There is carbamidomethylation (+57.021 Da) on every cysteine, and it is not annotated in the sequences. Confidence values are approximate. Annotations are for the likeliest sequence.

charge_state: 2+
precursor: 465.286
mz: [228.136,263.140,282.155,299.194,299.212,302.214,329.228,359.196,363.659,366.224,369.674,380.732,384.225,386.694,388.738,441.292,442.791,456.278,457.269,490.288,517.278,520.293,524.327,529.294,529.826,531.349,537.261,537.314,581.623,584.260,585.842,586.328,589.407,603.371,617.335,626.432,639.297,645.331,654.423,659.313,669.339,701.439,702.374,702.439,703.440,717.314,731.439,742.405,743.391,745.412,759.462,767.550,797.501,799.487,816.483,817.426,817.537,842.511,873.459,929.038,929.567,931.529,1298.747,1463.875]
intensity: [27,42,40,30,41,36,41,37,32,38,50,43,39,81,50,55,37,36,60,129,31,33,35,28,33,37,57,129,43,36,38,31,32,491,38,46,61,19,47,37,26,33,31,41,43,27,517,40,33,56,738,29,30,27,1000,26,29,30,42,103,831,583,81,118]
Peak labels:
  490.288 y3+ +K(+86.04)EK
  603.371 y4+ +I
  702.439 y5+ +V
  759.462 y6+ +G
  816.483 y7+ +G
  228.136 b3+ +LGG
  654.423 b6+ +VIK(+86.04)
  456.278 prec-H2O++
  929.567 prec+
  457.269 internal IK(+86.04)E
Putative peptide: LGGVIK(+86.04)EK [0.80]; else LGGVIKEK(+86.04) [0.10]
The site of the modification is ambiguous.
Protein: Nucleolar protein 58 (Nop58, Q6DFW4)
Location: 94-101
Species: Mus musculus

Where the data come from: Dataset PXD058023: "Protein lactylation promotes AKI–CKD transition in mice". This one is from Mus musculus. Recorded for this sample: material: kidney. The peptides result from digestion with trypsin. The experiment used timsTOF Pro as its mass spectrometer. Charge deconvolution was applied to those fragments whose charge was readable.